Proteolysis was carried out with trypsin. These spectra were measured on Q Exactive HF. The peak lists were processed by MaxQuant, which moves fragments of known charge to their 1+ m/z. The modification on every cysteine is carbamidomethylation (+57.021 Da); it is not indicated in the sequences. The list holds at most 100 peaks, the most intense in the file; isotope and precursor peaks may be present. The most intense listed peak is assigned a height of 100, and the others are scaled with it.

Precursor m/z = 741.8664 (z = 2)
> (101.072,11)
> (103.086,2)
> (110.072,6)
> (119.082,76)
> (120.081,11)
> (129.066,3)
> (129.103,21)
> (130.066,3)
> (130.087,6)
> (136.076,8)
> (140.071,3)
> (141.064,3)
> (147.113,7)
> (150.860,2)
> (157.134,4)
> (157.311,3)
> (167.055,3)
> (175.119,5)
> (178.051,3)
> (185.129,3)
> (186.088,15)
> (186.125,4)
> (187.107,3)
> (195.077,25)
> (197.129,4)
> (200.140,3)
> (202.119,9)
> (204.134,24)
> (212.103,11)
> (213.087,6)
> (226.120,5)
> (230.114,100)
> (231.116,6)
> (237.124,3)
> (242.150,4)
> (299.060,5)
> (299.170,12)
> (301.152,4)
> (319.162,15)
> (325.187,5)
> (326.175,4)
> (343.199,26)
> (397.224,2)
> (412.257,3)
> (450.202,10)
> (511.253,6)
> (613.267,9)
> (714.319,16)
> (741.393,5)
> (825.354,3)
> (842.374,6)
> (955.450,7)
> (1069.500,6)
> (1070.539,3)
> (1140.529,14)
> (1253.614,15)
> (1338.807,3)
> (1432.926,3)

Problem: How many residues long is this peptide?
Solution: 13 residues long.

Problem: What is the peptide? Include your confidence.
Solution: TQLANLQTYMDGK
Probability correct: 0.99
Alternative assignments: none found

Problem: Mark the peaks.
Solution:
imm(Q)	101.07
y1-H2O	129.10
y1-NH3	130.09
imm(Y)	136.08
y1	147.11
internal LA-CO	157.13
internal LA	185.13
internal AN	186.09
y2-H2O	186.13
y2-NH3	187.11
a2	202.12
y2	204.13
b2-H2O	212.10
b2-NH3	213.09
b2	230.11
b2 M+1	231.12
internal QL	242.15
internal LAN	299.17
y3-H2O	301.15
y3	319.16
b3-H2O	325.19
b3-NH3	326.18
b3	343.20
internal LANL	412.26
y4	450.20
b5-NH3	511.25
y5	613.27
y6	714.32
y7-NH3	825.35
y7	842.37
y8	955.45
y9	1069.50
y10	1140.53
y11	1253.61

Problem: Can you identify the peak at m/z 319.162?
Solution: m/z 319.162 is y3: the last 3 residues (DGK), charge 1+.

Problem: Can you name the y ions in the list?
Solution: y1, y2, y3, y4, y5, y6, y7, y8, y9, y10 and y11.

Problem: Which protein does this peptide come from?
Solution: Type VI secretion system contractile sheath small subunit (CNECB9_2260032, A0A1K0ICW1), residues 127 to 139.

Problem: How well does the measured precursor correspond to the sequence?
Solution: m/z (calc) = 741.8665; error = -0.1 ppm.